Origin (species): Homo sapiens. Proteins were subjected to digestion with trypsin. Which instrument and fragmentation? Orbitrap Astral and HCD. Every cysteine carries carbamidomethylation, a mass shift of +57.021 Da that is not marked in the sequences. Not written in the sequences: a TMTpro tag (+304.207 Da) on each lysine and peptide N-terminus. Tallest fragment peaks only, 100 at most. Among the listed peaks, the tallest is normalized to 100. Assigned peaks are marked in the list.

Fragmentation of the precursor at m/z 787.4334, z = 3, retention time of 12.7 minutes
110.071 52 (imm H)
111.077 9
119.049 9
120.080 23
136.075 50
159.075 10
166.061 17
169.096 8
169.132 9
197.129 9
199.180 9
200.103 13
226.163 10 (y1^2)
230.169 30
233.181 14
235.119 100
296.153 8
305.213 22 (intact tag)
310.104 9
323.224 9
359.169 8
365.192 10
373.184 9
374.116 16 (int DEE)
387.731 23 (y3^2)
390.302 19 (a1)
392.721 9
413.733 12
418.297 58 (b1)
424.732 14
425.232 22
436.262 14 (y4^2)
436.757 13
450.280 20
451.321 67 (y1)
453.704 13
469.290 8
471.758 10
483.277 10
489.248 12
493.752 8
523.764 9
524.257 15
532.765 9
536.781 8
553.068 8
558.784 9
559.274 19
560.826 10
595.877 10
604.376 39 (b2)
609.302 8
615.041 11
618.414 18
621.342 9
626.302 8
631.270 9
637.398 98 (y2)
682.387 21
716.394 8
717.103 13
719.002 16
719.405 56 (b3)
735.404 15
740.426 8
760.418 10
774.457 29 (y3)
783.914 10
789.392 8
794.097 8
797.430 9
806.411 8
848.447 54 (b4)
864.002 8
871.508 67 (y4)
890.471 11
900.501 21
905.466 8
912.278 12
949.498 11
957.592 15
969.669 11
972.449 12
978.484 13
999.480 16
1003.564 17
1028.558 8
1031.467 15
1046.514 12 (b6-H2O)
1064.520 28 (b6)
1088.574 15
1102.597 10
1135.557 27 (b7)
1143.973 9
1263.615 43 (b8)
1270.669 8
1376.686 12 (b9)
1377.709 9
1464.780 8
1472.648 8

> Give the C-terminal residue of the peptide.
Lysine [K].

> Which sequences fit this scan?
LWDEESAQLLPHWK (confident)